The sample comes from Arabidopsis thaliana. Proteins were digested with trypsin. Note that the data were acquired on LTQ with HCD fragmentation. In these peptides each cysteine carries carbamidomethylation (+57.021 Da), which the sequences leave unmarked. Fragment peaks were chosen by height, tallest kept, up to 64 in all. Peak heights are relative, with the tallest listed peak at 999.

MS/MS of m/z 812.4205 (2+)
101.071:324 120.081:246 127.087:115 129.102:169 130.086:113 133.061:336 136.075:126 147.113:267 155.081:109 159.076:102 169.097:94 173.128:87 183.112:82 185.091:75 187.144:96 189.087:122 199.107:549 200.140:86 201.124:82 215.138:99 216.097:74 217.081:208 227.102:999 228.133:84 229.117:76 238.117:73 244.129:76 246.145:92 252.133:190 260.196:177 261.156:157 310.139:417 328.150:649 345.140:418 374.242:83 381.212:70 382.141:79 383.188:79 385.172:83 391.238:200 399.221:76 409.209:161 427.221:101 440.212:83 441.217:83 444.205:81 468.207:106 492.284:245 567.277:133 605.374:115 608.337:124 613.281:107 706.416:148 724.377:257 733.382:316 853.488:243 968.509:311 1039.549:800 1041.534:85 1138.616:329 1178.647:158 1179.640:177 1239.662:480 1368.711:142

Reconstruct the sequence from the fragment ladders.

The precursor has m/z 812.4205 and charge 2+, which gives a neutral mass of 1622.826 Da.

y series, read from the C-terminus, beginning at water plus a proton (19.018):
y1 147.113: +128.095 = K
y2 260.196: +113.083 = L/I
y3 391.238: +131.042 = M
y4 492.284: +101.046 = T
y5 605.374: +113.090 = L/I
y6 706.416: +101.042 = T
y7 853.488: +147.072 = F
y8 968.509: +115.021 = D
y9 1039.549: +71.040 = A
y10 1138.616: +99.067 = V
y11 1239.662: +101.046 = T
y12 1368.711: +129.049 = E
Difference between MH+ and the last y ion: 255.12 = residues not identified by this step

b ions: N-terminus first, starting mass one proton (1.007):
b2 159.076: +158.069 = a mass that would fit A + S, or G + T
b4 385.172: +226.096 = a mass that would fit E + P

Across the two ladders, b 159.076 to the complement of y 1368.711: 97.05 = P

These singly charged ions give only part of the sequence: [gap 158.069]PETVADFTLTMLK. L stands for leucine or isoleucine, which have the same mass.

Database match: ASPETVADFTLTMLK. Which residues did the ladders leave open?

158.069 = AS (calculated 158.069)
Total: 1622.823 Da calculated, 1622.826 Da from the precursor.

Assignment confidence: 99%
Fragment annotation: 120.081 imm. F; 129.102 y1-18; 130.086 y1-17; 147.113 y1; 159.076 b2; 173.128 int TV-28; 183.112 int TV-18; 185.091 int SP; 187.144 int TL-28; 199.107 int PE-28; 201.124 int TV; 215.138 int TL; 227.102 int PE; 228.133 a3; 238.117 b3-18; 260.196 y2; 310.139 int PET-18; 328.150 int PET; 385.172 b4; 391.238 y3; 427.221 int PETV; 468.207 b5-18; 492.284 y4; 567.277 b6-18; 605.374 y5; 613.281 int PETVAD; 706.416 y6; 724.377 y13-18^2+; 733.382 y13^2+; 853.488 y7; 968.509 y8; 1039.549 y9; 1138.616 y10; 1239.662 y11; 1368.711 y12